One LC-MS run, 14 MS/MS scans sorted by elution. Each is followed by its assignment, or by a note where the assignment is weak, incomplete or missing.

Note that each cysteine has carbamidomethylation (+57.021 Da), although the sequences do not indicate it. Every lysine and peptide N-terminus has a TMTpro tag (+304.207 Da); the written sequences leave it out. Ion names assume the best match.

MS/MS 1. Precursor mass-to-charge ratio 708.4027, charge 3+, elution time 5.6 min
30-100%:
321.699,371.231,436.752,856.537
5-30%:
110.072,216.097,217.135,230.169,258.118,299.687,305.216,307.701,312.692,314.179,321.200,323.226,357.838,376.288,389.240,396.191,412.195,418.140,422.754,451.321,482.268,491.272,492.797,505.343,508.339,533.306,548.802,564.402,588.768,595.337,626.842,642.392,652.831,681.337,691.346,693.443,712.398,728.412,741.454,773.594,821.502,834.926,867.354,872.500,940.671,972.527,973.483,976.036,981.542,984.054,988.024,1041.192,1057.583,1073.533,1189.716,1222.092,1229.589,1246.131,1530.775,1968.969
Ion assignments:
y1	451.32
y2	564.40
y3	693.44
b3	642.39
b3^2+	321.70
b4	741.45
b4^2+	371.23
b5	872.50
b5^2+	436.75
b3-H2O^2+	312.69
a1	376.29
Imm-H	110.07
intact tag	305.22
Sequence: VTHVMIRCQ[Deamidated]ELK
Estimated confidence: toss-up, 55%
Lower-ranked matches: VTHVMIRCQELK isolated at M+1 [long shot, 35%]
The 1 Da shift has two readings: isotope or deamidation.
Protein: Tyrosine-protein phosphatase non-receptor type 11 (PTPN11, Q06124)

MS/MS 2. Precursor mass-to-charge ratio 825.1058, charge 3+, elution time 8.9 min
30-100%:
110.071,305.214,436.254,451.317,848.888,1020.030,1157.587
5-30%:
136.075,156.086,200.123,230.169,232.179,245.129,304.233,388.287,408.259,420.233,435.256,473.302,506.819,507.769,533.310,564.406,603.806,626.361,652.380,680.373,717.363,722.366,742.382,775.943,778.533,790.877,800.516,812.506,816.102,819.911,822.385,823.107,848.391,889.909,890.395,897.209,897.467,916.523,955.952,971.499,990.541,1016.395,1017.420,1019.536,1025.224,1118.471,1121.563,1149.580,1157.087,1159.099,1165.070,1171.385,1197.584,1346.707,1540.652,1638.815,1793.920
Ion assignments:
y1	451.32
y2	564.41
y4	778.53
y10	1346.71
y11^2+	742.38
y14	1793.92
y14^2+	897.47
y16^2+	1019.54
b1	436.25
b2	533.31
b3	680.37
b6	990.54
b12^2+	790.88
b13^2+	848.39
b14-H2O^2+	889.91
b14-NH3^2+	890.40
a1	408.26
a3	652.38
internal PF	245.13
Imm-H	110.07
intact tag	305.21
y16^2+ M+1	1020.03
Sequence: MPFPVNHGASSEDTLLK with a sodium ion in place of a proton (+21.982 Da) (unlocalised)
Estimated confidence: very likely, 90%
Lower-ranked matches: none close
Protein: Ubiquitin carboxyl-terminal hydrolase isozyme L1 (UCHL1, P09936)

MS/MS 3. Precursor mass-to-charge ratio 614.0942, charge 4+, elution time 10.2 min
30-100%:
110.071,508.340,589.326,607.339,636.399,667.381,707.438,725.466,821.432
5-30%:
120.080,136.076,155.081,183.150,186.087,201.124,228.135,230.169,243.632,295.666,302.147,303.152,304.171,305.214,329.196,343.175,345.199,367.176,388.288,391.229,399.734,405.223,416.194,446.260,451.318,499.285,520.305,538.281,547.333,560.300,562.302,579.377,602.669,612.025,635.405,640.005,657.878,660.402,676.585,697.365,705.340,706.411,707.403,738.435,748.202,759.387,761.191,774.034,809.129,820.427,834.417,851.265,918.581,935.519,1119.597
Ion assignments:
y1	451.32
y2	508.34
y3	579.38
y4	636.40
y5	707.44
b2	520.31
b3	607.34
b4	706.41
b5	821.43
b8	1119.60
b3-H2O	589.33
internal GAG	186.09
internal PGF	302.15
internal PGFN	416.19
Imm-F	120.08
intact tag	305.21
Sequence: SQSVDINAPGFNPLAGAGK isolated at M+2
Estimated confidence: near certain, 98%
Lower-ranked matches: none close
Modified residues: only the fixed ones; Calculated mass: 2450.3415 Da; Cleavages seen: 10 of 18; Protein: Oxidation resistance protein 1 (OXR1, Q8N573)

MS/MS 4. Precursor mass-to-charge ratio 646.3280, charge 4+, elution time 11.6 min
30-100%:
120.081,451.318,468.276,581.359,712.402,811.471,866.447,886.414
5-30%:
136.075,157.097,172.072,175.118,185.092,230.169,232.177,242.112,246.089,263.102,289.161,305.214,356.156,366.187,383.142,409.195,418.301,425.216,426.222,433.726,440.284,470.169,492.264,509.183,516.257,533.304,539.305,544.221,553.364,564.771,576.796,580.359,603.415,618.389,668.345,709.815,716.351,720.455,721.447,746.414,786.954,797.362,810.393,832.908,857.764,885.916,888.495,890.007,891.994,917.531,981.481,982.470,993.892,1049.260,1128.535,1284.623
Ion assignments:
y1	175.12
y2	289.16
y3	426.22
y4	539.31
y5	668.35
y7	866.45
y7^2+	433.73
y8	981.48
y9	1128.54
y9^2+	564.77
y11	1284.62
y16^2+	885.92
b1	468.28
b2	581.36
b3	712.40
b4	811.47
y3-NH3	409.20
y7-NH3^2+	425.22
a1	440.28
a2	553.36
internal GV	157.10
internal GN	172.07
internal PS	185.09
internal PSG	242.11
internal NM	246.09
internal FD	263.10
internal PSGN	356.16
internal PSGNMG	544.22
Imm-F	120.08
Imm-Y	136.08
intact tag	305.21
y16^2+ M+1	886.41
Sequence: YIMVPSGNMGVFDPTEIHNR isolated at M+1
Estimated confidence: near certain, 99%
Lower-ranked matches: none close
Modified residues: only the fixed ones; Calculated mass: 2580.2790 Da; Cleavages seen: 13 of 19; Protein: Protein cornichon homolog 4 (CNIH4, Q9P003)

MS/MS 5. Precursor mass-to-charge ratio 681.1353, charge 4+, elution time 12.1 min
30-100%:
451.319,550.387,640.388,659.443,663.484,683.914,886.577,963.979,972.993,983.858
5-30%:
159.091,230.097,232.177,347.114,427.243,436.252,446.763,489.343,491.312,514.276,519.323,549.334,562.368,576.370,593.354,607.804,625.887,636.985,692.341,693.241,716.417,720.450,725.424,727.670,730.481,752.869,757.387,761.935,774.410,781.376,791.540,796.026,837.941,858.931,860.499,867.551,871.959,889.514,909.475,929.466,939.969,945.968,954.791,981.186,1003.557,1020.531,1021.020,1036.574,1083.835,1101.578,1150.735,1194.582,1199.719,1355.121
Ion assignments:
y1	451.32
y2	550.39
y3	663.48
b2	489.34
b4	730.48
b5	867.55
b7^2+	519.32
b8	1150.74
b9^2+	640.39
b10^2+	683.91
b13^2+	871.96
b14^2+	929.47
b15^2+	972.99
b11-H2O^2+	725.42
b15-H2O^2+	963.98
b16-H2O^2+	1020.53
b16-NH3^2+	1021.02
Sequence: AILQHLGLESTCDDSIIVK isolated at M+1
Estimated confidence: near certain, 99%
Lower-ranked matches: none close
Modified residues: only the fixed ones; Calculated mass: 2719.5075 Da; Cleavages seen: 13 of 18; Protein: Hexokinase-2 (HK2, P52789)

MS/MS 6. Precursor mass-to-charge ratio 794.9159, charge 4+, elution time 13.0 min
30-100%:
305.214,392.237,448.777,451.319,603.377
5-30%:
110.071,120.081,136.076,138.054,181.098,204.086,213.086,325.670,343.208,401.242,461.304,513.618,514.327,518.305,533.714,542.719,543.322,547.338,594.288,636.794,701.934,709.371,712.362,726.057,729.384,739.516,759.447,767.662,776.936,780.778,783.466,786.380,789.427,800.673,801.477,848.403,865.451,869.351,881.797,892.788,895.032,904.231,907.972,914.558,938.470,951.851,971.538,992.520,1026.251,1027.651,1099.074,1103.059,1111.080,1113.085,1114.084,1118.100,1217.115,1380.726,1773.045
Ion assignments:
y3	343.21
y5	543.32
y7	729.38
b2	594.29
b4	869.35
y7-NH3	712.36
Imm-F	120.08
intact tag	305.21
Sequence: CEDCQSLVKPDIVFFGESLPAR isolated at M+1
Estimated confidence: toss-up, 60%
Lower-ranked matches: none close

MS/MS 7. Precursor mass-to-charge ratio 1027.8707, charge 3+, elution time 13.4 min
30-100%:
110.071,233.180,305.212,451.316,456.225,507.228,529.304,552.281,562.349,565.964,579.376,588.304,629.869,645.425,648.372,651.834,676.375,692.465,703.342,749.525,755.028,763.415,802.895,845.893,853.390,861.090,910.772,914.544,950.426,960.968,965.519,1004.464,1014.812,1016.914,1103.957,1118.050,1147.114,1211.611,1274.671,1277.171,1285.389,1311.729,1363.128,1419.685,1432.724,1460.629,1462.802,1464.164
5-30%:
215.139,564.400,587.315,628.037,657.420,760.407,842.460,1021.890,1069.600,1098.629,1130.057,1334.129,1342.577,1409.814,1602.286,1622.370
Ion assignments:
y1	451.32
y2	579.38
y3	692.47
b2	529.30
b3	676.38
b7^2+	552.28
b9^2+	651.83
b12^2+	845.89
y2-NH3	562.35
a3	648.37
Imm-H	110.07
intact tag	305.21
Sequence: SHFPGCLAQEMQQQAQELLQK isolated at M+2
Estimated confidence: very likely, 85%
Lower-ranked matches: none close
Modified residues: only the fixed ones; Calculated mass: 3078.5876 Da; Cleavages seen: 8 of 20; Protein: Gem-associated protein 5 (GEMIN5, Q8TEQ6)

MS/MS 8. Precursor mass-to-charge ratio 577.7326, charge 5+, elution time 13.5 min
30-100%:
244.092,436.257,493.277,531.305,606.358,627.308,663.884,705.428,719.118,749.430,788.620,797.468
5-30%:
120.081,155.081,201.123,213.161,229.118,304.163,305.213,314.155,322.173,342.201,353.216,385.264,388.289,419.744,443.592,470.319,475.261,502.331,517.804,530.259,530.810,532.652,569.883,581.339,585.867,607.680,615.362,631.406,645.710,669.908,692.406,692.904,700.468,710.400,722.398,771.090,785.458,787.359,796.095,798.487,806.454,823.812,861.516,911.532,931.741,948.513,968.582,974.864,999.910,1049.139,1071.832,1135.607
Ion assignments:
y2	304.16
y4	530.26
y5	627.31
y5^2+	314.16
y8^2+	615.36
y9^2+	663.88
y10^2+	692.41
y12^2+	797.47
y14^2+	911.53
y15^3+	645.71
b1	436.26
b2	493.28
b3	606.36
b4	705.43
b6	948.51
b2-H2O	475.26
internal LVE	342.20
internal PGLK	700.47
intact tag	305.21
y10^2+ M+1	692.90
Sequence: MGLVDQLVEPLGPGLKPPEER isolated at M+2
Estimated confidence: near certain, 99%
Lower-ranked matches: none close
Modified residues: only the fixed ones; Calculated mass: 2881.6232 Da; Cleavages seen: 13 of 20; Protein: Trifunctional enzyme subunit alpha, mitochondrial (HADHA, P40939)

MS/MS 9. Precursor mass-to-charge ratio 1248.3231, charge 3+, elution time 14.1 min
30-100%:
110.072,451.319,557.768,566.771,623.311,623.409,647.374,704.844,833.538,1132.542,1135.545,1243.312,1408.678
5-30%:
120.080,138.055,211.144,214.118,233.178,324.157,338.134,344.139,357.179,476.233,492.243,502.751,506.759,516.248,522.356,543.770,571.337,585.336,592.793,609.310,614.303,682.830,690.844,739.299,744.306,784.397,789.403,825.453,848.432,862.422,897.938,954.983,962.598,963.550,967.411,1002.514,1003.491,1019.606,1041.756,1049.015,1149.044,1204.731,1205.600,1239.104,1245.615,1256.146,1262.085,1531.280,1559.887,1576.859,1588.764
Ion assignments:
y1	451.32
y2	522.36
y3	623.41
y5	833.54
y6	962.60
y12	1559.89
b3	647.37
b6^2+	516.25
b7	1132.54
b7^2+	566.77
b8	1245.62
b8^2+	623.31
b9	1408.68
b9^2+	704.84
b12^2+	862.42
b13^2+	897.94
b19^2+	1149.04
b20^2+	1205.60
b7-H2O^2+	557.77
b8-H2O^2+	614.30
internal PI	211.14
Imm-H	110.07
Imm-F	120.08
Sequence: QVDCSHTLYPAFALMGSGGIQLEEPITAK isolated at M+1
Estimated confidence: near certain, 99%
Lower-ranked matches: none close
Modified residues: only the fixed ones; Calculated mass: 3740.9403 Da; Cleavages seen: 15 of 28; Protein: E3 ubiquitin-protein ligase TRIM36 (TRIM36, Q9NQ86)

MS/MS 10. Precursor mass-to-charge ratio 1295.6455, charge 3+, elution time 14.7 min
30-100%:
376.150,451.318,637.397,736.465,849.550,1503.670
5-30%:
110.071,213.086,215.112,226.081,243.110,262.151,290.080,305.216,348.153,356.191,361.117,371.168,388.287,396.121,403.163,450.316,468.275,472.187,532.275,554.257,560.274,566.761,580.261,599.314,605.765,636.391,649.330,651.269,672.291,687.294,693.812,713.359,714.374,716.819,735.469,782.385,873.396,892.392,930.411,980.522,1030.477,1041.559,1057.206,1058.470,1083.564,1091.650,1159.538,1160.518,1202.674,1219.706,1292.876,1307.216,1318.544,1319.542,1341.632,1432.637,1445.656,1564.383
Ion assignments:
y1	451.32
y2	637.40
y3	736.47
y4	849.55
y6	1091.65
y7	1219.71
b1	468.28
b2	599.31
b3	713.36
b4	873.40
b5	930.41
b6	1058.47
b8	1319.54
b9	1432.64
b10	1503.67
y7-NH3	1202.67
a6	1030.48
internal PD	213.09
internal QN-CO	215.11
internal QN	243.11
internal CE	290.08
internal LQN	356.19
internal CEA	361.12
internal QNQ	371.17
internal PDY	376.15
internal LCE	403.16
Sequence: YMNCGQTCIAPDYILCEASLQNQIVWK isolated at M+1
Estimated confidence: near certain, 99%
Lower-ranked matches: none close
Modified residues: only the fixed ones; Calculated mass: 3882.9062 Da; Cleavages seen: 15 of 26; Protein: Aldehyde dehydrogenase family 3 member A2 (ALDH3A2, P51648)

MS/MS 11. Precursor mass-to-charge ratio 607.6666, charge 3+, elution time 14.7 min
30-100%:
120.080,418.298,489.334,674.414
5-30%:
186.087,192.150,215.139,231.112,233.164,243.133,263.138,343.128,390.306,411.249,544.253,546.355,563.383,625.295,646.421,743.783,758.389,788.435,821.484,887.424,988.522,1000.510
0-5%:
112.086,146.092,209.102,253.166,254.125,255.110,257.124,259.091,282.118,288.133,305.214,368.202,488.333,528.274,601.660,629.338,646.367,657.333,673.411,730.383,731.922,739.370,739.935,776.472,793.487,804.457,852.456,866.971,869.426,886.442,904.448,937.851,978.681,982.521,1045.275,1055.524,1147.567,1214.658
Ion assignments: no ion series assigned
Sequence: none found

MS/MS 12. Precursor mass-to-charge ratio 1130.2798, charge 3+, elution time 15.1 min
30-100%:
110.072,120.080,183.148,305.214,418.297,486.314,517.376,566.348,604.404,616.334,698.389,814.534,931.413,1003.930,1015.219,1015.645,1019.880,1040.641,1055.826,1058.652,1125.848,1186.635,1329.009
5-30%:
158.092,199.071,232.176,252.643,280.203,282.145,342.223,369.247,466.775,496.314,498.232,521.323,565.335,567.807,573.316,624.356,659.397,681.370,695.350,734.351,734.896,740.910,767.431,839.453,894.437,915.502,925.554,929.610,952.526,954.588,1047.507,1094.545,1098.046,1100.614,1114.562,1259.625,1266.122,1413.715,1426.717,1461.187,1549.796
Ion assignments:
y2	566.35
y3	681.37
y5	839.45
y6	952.53
y8	1186.64
y11	1549.80
b2	517.38
b3	604.40
b5	814.53
y24-H2O^2+	1426.72
b7-NH3	1040.64
internal SPP	282.15
internal PPLIGS	565.34
Imm-F	120.08
Sequence: VLSPLRSPPLIGSESAYESFLSADDK isolated at M+2
Estimated confidence: likely, 75%
Lower-ranked matches: none close

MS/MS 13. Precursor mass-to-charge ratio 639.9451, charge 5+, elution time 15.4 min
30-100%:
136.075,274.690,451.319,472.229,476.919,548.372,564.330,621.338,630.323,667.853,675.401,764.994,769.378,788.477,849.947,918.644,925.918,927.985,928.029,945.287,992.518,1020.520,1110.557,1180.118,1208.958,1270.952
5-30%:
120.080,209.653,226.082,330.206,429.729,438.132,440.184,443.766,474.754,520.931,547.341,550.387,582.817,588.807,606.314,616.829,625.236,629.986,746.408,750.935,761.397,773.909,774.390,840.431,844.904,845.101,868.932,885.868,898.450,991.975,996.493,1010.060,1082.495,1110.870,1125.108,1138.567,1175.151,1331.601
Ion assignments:
y1	451.32
y2	548.37
y2^2+	274.69
b2	547.34
b3	675.40
b4	788.48
y3-H2O^2+	330.21
Imm-F	120.08
Imm-Y	136.08
Sequence: LEQLFEM[Oxidation]ADQYQYQVVLVEPK isolated at M+1
Estimated confidence: likely, 75%
Lower-ranked matches: none close

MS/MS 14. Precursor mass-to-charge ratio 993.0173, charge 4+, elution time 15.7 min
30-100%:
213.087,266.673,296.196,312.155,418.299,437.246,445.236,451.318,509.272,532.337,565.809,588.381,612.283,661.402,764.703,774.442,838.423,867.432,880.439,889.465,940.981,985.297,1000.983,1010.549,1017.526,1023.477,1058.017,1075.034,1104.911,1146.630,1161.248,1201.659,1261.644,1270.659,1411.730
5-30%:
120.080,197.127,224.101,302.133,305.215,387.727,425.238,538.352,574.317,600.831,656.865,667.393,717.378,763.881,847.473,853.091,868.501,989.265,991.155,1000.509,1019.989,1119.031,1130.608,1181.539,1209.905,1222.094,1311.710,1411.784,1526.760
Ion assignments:
y1	451.32
y2	588.38
y4	847.47
y7	1146.63
y8	1261.64
y14^2+	1000.98
y15^2+	1058.02
b1	418.30
b2	532.34
b4	774.44
b5	889.47
b6	1017.53
b7	1130.61
b6-NH3	1000.51
b10-H2O	1411.78
internal VPD	312.16
internal PDVI	425.24
intact tag	305.22
Sequence: LNQNDQLLSVPDVINCLTTTYDGLEQMHK isolated at M+1
Estimated confidence: very likely, 90%
Lower-ranked matches: none close
Modified residues: only the fixed ones; Calculated mass: 3967.0316 Da; Cleavages seen: 13 of 28; Protein: Utrophin (UTRN, P46939)

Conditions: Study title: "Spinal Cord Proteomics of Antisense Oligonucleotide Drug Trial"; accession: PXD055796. Source species: Homo sapiens. Sample details: run type: fraction series; material: spinal cord tissue; extract: high-pH reversed-phase peptide fraction; fraction: 06. Protein cleavage by trypsin. For these measurements the instrument was Orbitrap Astral and fragmentation was done by HCD.